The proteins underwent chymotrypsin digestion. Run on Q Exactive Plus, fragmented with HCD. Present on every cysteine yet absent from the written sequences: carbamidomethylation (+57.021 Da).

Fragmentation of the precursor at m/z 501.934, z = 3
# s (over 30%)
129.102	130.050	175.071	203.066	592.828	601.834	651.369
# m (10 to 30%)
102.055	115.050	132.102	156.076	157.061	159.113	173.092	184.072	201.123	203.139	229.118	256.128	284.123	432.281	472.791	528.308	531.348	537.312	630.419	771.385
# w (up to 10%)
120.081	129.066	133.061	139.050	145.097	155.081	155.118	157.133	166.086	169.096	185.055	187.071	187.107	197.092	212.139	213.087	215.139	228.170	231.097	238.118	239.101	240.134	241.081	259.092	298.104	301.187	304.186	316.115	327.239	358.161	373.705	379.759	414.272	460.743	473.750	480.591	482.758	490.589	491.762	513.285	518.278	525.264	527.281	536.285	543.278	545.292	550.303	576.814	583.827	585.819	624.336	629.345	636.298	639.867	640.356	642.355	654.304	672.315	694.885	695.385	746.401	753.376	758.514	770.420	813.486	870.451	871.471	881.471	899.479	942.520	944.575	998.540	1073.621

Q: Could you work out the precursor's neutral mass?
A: Using (m/z − 1.00728) × 3, the mass is 1502.780 Da.

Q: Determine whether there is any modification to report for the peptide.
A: Negative.

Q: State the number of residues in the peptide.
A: 14 amino acid residues.

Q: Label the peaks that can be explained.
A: 132.102 -> y1 +L, 203.139 -> y2 +A, 304.186 -> y3 +T, 432.281 -> y4 +K, 531.348 -> y5 +V, 630.419 -> y6 +V, 758.514 -> y7 +K, 379.759 -> y7(2+), 944.575 -> y9 +GE, 472.791 -> y9(2+), 1073.621 -> y10 +E, 537.312 -> y10(2+), 601.834 -> y11(2+) +E, 651.369 -> y12(2+) +V, 694.885 -> y13(2+) +S, 203.066 -> b2 +DS, 414.272 -> y4-18, 528.308 -> y10-18(2+), 592.828 -> y11-18(2+), 185.055 -> b2-18, 284.123 -> b3-18, 175.071 -> a2, 145.097 -> internal-TA-28, 155.081 -> internal-TA-18, 159.113 -> internal-SV-28, 169.096 -> internal-SV-18, 173.092 -> internal-TA, 187.071 -> internal-EG, 187.107 -> internal-SV, 201.123 -> internal-VE-28, 228.170 -> internal-KV, 229.118 -> internal-VE, 231.097 -> internal-EE-28, 241.081 -> internal-EE-18, 259.092 -> internal-EE, 298.104 -> internal-EEG-18, 301.187 -> internal-KTA, 316.115 -> internal-EEG, 327.239 -> internal-KVV, 358.161 -> internal-VEE, 102.055 -> imm E, 695.385 -> y13(2+) isotope

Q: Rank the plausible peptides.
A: DSVEEGEKVVKTAL, secure

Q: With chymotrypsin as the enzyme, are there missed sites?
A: None were missed.